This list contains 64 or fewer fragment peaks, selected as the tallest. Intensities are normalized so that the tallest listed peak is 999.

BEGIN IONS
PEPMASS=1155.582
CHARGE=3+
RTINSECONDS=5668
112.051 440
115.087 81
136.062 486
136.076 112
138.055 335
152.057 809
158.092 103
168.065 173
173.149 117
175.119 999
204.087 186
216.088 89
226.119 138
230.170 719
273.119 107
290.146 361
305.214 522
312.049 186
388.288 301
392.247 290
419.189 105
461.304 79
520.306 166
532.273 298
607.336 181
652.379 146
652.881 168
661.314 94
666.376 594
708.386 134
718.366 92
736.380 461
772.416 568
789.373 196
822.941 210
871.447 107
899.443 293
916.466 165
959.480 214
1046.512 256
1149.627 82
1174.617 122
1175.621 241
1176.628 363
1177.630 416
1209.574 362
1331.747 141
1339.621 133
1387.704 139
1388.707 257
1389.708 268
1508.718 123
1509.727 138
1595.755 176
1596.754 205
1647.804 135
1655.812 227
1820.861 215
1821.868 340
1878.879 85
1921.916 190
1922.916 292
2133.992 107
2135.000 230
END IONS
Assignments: 175.119 [y1 +R]; 290.146 [y2 +D]; 419.189 [y3 +E]; 532.273 [y4 +L]; 661.314 [y5 +E]; 789.373 [y6 +Q]; 959.480 [y8 +GI]; 1046.512 [y9 +S]; 1209.574 [y10 +Y]; 1508.718 [y13 +GLE]; 1595.755 [y14 +S]; 1820.861 [y16 +PQ]; 1921.916 [y17 +T]; 2133.992 [y19 +PD]; 392.247 [b1 +(tmtpro)-S]; 520.306 [b2 +Q]; 607.336 [b3 +S]; 736.380 [b4 +E]; 899.443 [b5 +Y]; 1331.747 [b6 +K(tmtpro)]; 666.376 [b6 2+]; 772.416 [b8 2+ +PD]; 822.941 [b9 2+ +T]; 158.092 [y1-NH3]; 273.119 [y2-NH3]; 718.366 [b4-H2O]; 708.386 [a4]; 871.447 [a5]; 226.119 [internal-PQ]; 136.076 [Y immonium]; 305.214 [cleaved tag]; 1509.727 [y13 isotope]; 1596.754 [y14 isotope]; 1821.868 [y16 isotope]; 1922.916 [y17 isotope]; 2135.000 [y19 isotope]
Putative peptide: (tmtpro)-SQSEYK(tmtpro)PDTPQSGLEYSGIQELEDR - 99%
PTMs: a TMTpro tag on the N-terminus and a TMTpro tag on K6 | Calculated monoisotopic mass: 3463.7240 Da | Backbone bonds with an ion: 19 of 24 | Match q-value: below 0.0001 | Source protein: Serine/threonine-protein kinase N2 (PKN2, Q16513) | Species: Homo sapiens | Stretches of unproven order: P7-D8, P10-Q11, G13-E15, G18-I19

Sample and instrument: Source organism: Homo sapiens. The sample was digested using trypsin. Instrument: Orbitrap Exploris 480; fragmentation: HCD.